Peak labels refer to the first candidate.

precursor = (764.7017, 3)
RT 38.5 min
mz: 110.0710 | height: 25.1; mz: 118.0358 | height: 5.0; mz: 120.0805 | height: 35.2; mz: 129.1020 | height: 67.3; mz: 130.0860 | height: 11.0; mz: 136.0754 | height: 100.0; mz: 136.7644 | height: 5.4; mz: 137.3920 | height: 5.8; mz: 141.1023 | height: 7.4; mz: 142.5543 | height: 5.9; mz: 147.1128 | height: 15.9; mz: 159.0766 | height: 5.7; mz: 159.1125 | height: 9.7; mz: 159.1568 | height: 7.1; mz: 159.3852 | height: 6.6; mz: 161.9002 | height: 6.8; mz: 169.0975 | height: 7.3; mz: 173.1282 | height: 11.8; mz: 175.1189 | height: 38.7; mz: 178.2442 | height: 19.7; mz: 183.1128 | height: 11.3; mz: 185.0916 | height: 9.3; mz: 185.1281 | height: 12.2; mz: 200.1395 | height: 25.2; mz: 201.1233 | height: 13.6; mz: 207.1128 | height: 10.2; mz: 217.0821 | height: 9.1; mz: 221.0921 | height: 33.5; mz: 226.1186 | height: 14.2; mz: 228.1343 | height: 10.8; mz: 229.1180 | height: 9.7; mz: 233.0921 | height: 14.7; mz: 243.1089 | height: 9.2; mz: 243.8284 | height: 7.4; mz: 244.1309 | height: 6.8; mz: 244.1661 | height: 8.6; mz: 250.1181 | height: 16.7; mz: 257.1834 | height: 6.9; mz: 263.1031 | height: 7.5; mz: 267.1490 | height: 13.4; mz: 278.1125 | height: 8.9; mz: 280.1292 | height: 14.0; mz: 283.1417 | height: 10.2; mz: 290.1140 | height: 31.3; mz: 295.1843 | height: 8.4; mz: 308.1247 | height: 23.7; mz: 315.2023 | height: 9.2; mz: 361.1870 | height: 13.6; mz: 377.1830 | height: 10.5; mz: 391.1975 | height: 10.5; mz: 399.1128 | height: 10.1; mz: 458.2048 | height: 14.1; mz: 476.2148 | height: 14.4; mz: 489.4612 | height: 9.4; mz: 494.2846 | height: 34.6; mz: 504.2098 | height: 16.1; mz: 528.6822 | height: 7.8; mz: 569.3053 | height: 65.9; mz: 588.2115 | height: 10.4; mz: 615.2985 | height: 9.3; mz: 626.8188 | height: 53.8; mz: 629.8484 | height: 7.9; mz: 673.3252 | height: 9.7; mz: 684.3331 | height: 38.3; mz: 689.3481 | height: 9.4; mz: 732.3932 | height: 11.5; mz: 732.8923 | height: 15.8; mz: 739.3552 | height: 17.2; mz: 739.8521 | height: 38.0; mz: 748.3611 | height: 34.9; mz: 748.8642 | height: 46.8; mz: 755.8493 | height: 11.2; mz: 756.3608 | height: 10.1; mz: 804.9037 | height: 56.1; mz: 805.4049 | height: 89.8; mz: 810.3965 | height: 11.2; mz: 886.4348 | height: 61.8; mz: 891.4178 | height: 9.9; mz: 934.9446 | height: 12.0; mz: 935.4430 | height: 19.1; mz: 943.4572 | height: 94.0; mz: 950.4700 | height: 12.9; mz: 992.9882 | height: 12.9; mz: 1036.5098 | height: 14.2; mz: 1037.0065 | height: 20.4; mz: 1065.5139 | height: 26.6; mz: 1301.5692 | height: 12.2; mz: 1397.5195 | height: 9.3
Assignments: Y immonium (136.0754), int. AS (159.0766), int. TV-CO (173.1282), y1 (175.1189), int. TV-H2O (183.1128), int. TV (201.1233), b2 (221.0921), int. GSV-H2O (226.1186), int. GSV (244.1309), int. NY-CO (250.1181), int. NY (278.1125), a3 (280.1292), b3-H2O (290.1140), b3 (308.1247), int. VNY (377.1830), int. NYL (391.1975), y3 (494.2846), b5-NH3 (504.2098), y10++ (569.3053), y11++ (626.8188), y12++ (684.3331), y13-H2O++ (739.3552), y13-NH3++ (739.8521), y13++ (748.3611), y13++ 13C (748.8642), y14++ (804.9037), y14++ 13C (805.4049), y15++ (886.4348), y16-NH3++ (934.9446), y16-NH3++ 13C (935.4430), y16++ (943.4572), y8-NH3 (950.4700), y17++ (992.9882), y18++ (1036.5098), y18++ 13C (1037.0065)
Ranking:
* YGSVNYLQDDGITVASDYRR: 99%
Modifications: none
Calculated mass: 2291.0818 Da
Explained intensity: 62%
Bond coverage: 11 of 19
Cleavage: one end was not made by the enzyme

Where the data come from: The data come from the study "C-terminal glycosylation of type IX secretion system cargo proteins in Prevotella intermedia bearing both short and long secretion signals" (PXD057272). Sample organism: Prevotella intermedia ATCC 25611 = DSM 20706. The sample: strain: ATCC 25611; medium: brain-heart infusion and tryptic soy broth with hemin, vitamin K and cysteine; time: 24 h growth. The digest was prepared with trypsin. Instrument of acquisition: Orbitrap Fusion Lumos.